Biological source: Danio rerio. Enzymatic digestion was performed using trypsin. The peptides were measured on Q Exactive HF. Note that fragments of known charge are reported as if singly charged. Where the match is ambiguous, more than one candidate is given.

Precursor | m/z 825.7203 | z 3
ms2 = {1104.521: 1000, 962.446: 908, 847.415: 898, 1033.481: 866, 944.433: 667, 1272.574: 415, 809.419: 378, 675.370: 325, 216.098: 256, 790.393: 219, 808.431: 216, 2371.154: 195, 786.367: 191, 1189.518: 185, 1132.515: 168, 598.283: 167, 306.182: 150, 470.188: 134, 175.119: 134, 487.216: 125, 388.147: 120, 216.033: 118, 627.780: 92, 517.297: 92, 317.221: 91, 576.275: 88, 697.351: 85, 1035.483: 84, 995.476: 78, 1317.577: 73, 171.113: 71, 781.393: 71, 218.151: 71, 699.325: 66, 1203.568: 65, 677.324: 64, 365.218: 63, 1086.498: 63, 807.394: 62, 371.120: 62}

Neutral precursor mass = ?
2474.139 Da, obtained as 3 × (m/z − 1.00728).

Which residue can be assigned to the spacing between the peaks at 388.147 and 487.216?
With a residue mass of 99.068, valine (V) matches the gap of 99.069.

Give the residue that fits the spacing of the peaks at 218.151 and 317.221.
Measured gap 99.070 versus residue mass 99.068: a match to valine (V).

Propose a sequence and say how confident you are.
TNGDVSTKPDGEAVAADGN[Deamidated]GTAEVAK
Probability correct: 0.98
Runners-up: none in contention

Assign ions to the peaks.
internal AV: 171.11
b2+: 216.10
y2+: 218.15
y3+: 317.22
b4-NH3+: 371.12
b4+: 388.15
b5-NH3+: 470.19
b5+: 487.22
y5+: 517.30
b13-H2O++: 627.78
y7+: 675.37
b14-H2O++: 677.32
b8-NH3+: 786.37
y8+: 790.39
y9+: 847.42
y10-H2O+: 944.43
y10+: 962.45
y11+: 1033.48
y12+: 1104.52
b13+: 1272.57

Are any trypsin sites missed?
Zero.

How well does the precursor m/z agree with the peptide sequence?
With a calculated m/z of 825.7209, the error comes to -0.7 ppm.

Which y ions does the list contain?
y2, y3, y5, y7, y8, y9, y10, y11 and y12.

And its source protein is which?
MARCKS-related protein 1-A (marcksl1a, Q6PD99), residues 31 to 56.